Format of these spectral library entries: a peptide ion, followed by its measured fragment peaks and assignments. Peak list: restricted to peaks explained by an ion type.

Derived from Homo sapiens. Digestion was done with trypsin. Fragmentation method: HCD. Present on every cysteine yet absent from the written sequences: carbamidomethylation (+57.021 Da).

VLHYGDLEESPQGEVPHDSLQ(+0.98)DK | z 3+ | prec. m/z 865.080
110.07	27	imm. H
129.10	7	y1-H2O+
147.11	9	y1+
185.17	7	a2+
226.12	19	int(PQ)
235.12	9	int(PH)
262.14	23	y2+
273.14	4	int(HY-CO)
283.14	8	int(PQG)
301.13	8	int(HY)
332.21	4	b3-H2O+
350.15	6	int(PHD)
350.22	55	b3+
412.18	19	int(PQGE)
470.73	41	y8++
473.18	8	int(HYGD)
485.29	4	a4+
511.25	9	y9-H2O++
513.28	11	b4+
550.26	4	int(PHDSL)
591.30	15	y5+
679.30	9	int(PHDSLQ(+0.98))
685.33	14	b6+
706.33	16	y6+
713.33	4	b13++
725.85	35	y13++
769.36	10	y14++
777.86	10	b14++
794.36	37	y21+++
798.42	13	b7+
843.39	8	y7+
859.41	7	parent-NH3+++
922.44	6	y8-H2O+
927.45	16	b8+
940.44	100	y8+
1039.52	13	y9+
1040.98	12	y19++
1056.50	25	b9+
1122.51	15	y20++
1125.52	16	b10-H2O+
1143.54	33	b10+
1225.57	22	y11+
1450.70	10	y13+
1554.71	7	b14+
1653.78	10	b15+
Chance of being right: 99%

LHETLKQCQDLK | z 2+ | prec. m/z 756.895
101.07	6	imm. Q
102.06	9	imm. E
110.07	29	imm. H
129.10	57	y1-H2O+
130.09	9	y1-NH3+
147.11	19	y1+
223.15	20	a2+
242.19	2	y2-H2O+
251.15	100	b2+
260.20	34	y2+
267.11	10	int(HE)
375.22	9	y3+
380.19	34	b3+
463.23	7	b4-H2O+
481.24	13	b4+
503.29	2	y4+
576.32	8	b5-H2O+
594.32	13	b5+
622.82	2	y10-H2O++
627.30	12	b10++
631.82	9	y10++
663.31	9	y5+
683.84	3	b11++
691.35	3	y11-H2O++
700.35	34	y11++
722.42	5	b6+
747.89	8	parent-H2O++
748.39	10	parent-H2O++ 13C
773.36	8	y6-H2O+
791.37	10	y6+
919.46	15	y7+
1032.55	6	y8+
1133.60	16	y9+
1138.57	3	b9+
1244.63	5	y10-H2O+
1245.63	5	y10-H2O+ 13C
1253.59	10	b10+
1262.64	33	y10+
Chance of being right: 99%

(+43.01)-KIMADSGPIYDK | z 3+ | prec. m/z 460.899
129.10	100	y1-H2O+
130.09	18	y1-NH3+
136.08	33	imm. Y
147.11	48	y1+
262.14	49	y2+
318.17	95	y5++
346.68	7	y6++
398.22	5	b3-H2O+
416.23	32	b3+
425.20	88	y3+
459.27	6	a4+
487.27	8	b4+
489.24	5	int(PIYD)
538.29	61	y4+
602.30	36	b5+
635.34	50	y5+
671.32	17	b6-H2O+
692.36	26	y6+
728.34	25	b7-H2O+
746.35	36	b7+
779.39	8	y7+
Chance of being right: 99%

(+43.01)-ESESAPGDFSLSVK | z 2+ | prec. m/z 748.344
120.08	6	imm. F
129.10	6	y1-H2O+
130.09	5	y1-NH3+
145.06	8	a1+
147.11	8	y1+
173.06	29	b1+
199.07	13	int(SE-H2O)
201.12	5	int(SL)
217.08	12	int(SE)
242.08	14	b2-H2O+
260.09	11	b2+
270.11	11	int(PGD)
286.10	27	int(SES-H2O)
304.11	6	int(SES)
333.21	7	y3+
371.12	18	b3-H2O+
389.13	9	b3+
446.30	4	y4+
458.15	25	b4-H2O+
475.25	11	y9++
476.16	4	b4+
504.21	4	int(PGDFS)
529.19	7	b5-H2O+
533.33	6	y5+
680.40	10	y6+
795.42	3	y7+
852.45	6	y8+
931.49	5	y9-H2O+
949.50	100	y9+
1020.54	11	y10+
1107.57	14	y11+
1323.64	4	y13+
Chance of being right: 99%